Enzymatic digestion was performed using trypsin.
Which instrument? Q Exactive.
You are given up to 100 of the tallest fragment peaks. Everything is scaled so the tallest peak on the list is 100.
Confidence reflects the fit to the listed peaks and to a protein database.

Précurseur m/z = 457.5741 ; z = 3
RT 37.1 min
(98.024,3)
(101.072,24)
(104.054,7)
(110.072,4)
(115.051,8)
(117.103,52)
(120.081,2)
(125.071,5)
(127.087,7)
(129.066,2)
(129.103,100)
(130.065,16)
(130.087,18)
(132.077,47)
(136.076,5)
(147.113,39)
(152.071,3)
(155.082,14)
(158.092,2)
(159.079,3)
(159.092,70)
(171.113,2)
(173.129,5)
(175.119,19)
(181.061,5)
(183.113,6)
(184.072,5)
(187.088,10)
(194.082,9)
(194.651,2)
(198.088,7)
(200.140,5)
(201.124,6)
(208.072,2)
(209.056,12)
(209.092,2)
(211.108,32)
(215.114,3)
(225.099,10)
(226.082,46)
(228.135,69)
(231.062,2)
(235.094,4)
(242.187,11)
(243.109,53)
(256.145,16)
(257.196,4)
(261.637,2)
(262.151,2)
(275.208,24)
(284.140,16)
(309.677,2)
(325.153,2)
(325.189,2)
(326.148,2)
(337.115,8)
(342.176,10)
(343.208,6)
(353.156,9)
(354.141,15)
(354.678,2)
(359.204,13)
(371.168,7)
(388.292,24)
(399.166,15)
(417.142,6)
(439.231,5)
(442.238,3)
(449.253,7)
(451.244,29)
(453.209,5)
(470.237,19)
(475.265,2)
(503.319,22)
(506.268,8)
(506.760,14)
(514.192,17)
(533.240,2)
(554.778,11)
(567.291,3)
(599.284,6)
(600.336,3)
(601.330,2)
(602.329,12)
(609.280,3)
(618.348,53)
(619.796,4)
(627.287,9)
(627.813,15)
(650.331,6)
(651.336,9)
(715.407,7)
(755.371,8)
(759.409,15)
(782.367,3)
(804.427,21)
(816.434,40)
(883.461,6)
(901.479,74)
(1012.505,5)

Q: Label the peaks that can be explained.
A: 101.072 imm Q; 129.103 y1-H2O; 130.087 y1-NH3; 147.113 y1; 159.092 imm W; 194.651 y3 2+; 200.140 a2; 211.108 b2-NH3; 215.114 int QN-CO; 228.135 b2; 231.062 int DD; 242.187 int LK; 243.109 int QN; 256.145 int PW-CO; 257.196 y2-H2O; 275.208 y2; 284.140 int PW; 309.677 y5 2+; 325.153 b3-NH3; 342.176 b3; 371.168 int QNQ; 388.292 y3; 399.166 int PWD; 417.142 int WDD; 442.238 y7-H2O 2+; 451.244 y7 2+; 453.209 b4-NH3; 470.237 b4; 503.319 y4; 506.268 y8-H2O 2+; 506.760 y8-NH3 2+; 514.192 int PWDD; 567.291 b5; 600.336 y5-H2O; 618.348 y5; 627.813 y10-NH3 2+; 755.371 int PWDDLK; 804.427 y6; 883.461 y7-H2O; 901.479 y7; 1012.505 y8-NH3

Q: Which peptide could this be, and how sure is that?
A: VQNQPWDDLKK, 99%

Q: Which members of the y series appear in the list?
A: y1, y2, y3, y4, y5, y6 and y7.

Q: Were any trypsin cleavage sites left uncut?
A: 1, on the C-terminal side of K10.

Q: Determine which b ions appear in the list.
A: b2, b3, b4 and b5.

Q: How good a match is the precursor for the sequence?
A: Theory gives m/z 457.5736; the error is then +1.1 ppm.